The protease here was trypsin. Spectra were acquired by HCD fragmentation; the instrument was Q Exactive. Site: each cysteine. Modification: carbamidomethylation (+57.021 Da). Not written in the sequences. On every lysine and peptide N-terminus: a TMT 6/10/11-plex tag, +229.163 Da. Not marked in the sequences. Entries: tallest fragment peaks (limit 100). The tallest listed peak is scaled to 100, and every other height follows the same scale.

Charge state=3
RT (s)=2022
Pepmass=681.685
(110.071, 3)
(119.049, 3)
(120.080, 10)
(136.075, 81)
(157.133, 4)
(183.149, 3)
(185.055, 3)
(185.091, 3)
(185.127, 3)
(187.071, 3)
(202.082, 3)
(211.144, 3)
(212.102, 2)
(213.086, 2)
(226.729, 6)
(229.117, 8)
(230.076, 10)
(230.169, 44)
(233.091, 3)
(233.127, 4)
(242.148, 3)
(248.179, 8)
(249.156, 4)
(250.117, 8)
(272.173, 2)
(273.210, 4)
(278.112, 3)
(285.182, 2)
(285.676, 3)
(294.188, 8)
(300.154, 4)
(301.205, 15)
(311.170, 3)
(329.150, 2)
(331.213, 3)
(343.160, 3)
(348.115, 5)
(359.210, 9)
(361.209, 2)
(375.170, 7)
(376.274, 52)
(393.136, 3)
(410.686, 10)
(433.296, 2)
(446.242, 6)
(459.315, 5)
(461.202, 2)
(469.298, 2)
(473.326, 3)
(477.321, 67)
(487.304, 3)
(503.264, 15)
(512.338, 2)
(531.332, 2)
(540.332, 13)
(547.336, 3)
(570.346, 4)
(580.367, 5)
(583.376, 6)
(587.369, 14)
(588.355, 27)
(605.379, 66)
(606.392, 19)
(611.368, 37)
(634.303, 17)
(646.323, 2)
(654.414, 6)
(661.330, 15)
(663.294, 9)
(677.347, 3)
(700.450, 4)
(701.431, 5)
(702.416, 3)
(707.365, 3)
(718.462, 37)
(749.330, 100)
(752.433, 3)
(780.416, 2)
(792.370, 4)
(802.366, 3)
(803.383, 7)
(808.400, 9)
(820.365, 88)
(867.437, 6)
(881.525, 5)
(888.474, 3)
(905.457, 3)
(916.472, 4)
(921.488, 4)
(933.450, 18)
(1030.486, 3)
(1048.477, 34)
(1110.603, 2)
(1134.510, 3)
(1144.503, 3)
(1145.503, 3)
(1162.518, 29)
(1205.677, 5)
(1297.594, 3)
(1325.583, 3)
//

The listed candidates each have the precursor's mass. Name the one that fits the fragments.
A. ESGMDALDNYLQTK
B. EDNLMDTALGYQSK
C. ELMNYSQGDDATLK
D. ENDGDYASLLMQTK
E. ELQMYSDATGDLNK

ESGMDALDNYLQTK, candidate A.

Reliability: near certain, 99%
Fragment annotation: {"136.075": "imm(Y)", "157.133": "int. AL-CO", "185.127": "int. AL", "187.071": "int. DA", "202.082": "int. DN-CO", "229.117": "int. LD", "230.076": "int. DN", "230.169": "whole tag", "242.148": "int. LQ", "250.117": "int. NY-CO", "278.112": "int. NY", "294.188": "y3-H2O^2", "300.154": "int. DAL", "331.213": "a1", "343.160": "int. LDN", "359.210": "b1", "376.274": "y1", "393.136": "int. DNY", "446.242": "b2", "459.315": "y2-H2O", "477.321": "y2", "503.264": "b3", "587.369": "y3-H2O", "588.355": "y3-NH3", "605.379": "y3", "606.392": "y3 isotope", "634.303": "b4", "700.450": "y4-H2O", "701.431": "y4-NH3", "718.462": "y4", "749.330": "b5", "792.370": "a6", "820.365": "b6", "881.525": "y5", "905.457": "a7", "933.450": "b7", "1048.477": "b8", "1110.603": "y7", "1134.510": "a9", "1144.503": "b9-H2O", "1145.503": "b9-H2O isotope", "1162.518": "b9", "1205.677": "y8-H2O", "1297.594": "a10", "1325.583": "b10"}